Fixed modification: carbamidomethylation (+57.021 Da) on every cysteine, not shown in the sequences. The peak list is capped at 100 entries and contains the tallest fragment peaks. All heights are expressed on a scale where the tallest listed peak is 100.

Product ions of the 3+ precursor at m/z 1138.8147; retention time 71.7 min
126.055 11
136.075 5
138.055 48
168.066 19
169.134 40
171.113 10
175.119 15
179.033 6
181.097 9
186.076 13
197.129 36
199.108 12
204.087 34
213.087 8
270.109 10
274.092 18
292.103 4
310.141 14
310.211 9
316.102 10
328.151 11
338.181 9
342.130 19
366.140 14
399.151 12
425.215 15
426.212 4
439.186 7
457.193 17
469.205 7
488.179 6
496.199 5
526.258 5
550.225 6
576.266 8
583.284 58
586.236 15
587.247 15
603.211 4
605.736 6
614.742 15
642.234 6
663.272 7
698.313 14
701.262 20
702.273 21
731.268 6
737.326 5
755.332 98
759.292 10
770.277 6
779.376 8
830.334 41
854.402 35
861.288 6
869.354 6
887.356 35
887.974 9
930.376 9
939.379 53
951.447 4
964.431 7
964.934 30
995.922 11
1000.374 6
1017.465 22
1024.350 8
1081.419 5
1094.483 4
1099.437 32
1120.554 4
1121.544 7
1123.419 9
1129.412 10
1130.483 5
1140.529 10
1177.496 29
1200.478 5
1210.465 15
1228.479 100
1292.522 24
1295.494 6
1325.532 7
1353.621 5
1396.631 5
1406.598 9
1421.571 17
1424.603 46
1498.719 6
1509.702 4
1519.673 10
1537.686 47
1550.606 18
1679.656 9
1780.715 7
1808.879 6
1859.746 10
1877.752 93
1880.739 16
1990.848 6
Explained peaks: b12 (1228.479), y7 (755.332), y16 (1877.752), y5 (583.284), y16^2+ (939.379), b15 (1537.686), b14 (1424.603), b8 (830.334), a2 (169.134), b2 (197.129), y8 (854.402), b9 (887.356), b11 (1099.437), y10 (1177.496), y11 (1292.522), y9 (1017.465), b6 (702.273), int. PTEEED (701.262), int. PDE (342.130), y13 (1550.606), y12 (1421.571), int. PTEE (457.193), y1 (175.119), y3 (425.215), int. PTEEE (586.236), b5 (587.247), b12-H2O (1210.465), y6 (698.313), int. PTE-H2O (310.141), int. GPDE (399.151), int. PT (199.108), y17^2+ (995.922), int. PTE (328.151), b7 (759.292), b15-H2O (1519.673), int. PT-CO (171.113), int. GPD (270.109), y16-H2O (1859.746), b14-H2O (1406.598), int. PT-H2O (181.097), y2 (338.181), y16-H2O^2+ (930.376), y14 (1679.656), int. PVI (310.211), int. PD (213.087), int. PDEP (439.186), b13 (1325.532), int. PTCE (488.179), b9-H2O (869.354), y17 (1990.848), y4 (526.258), imm. Y (136.075), y7-H2O (737.326), a12 (1200.478), b11-H2O (1081.419), int. PTCEN[Deamidated] (603.211)
Potential peptides:
1. VPTCEN[Deamidated]GAGPDEPVIPTEEEDCYVGDGTSYR - 0.90
2. PVTCEN[Deamidated]GAGPDEPVIPTEEEDCYVGDGTSYR - 0.10
Two adjacent residues could be the other way round.
Elemental formula: C142H212N36O58S2 | Intensity explained: 74% | Bonds covered: 25 of 30 | Species: Dicentrarchus labrax | Neutral mass: 3413.422 Da | Order not fixed by the main ion series: V1-P2, T3-E5, P10-D11, P16-T17

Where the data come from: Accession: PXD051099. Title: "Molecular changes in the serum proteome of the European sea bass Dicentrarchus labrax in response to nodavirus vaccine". Organism(s): Dicentrarchus labrax. The sample: material: blood serum. Proteins were proteolysed with trypsin. These spectra were measured on Orbitrap Exploris 480.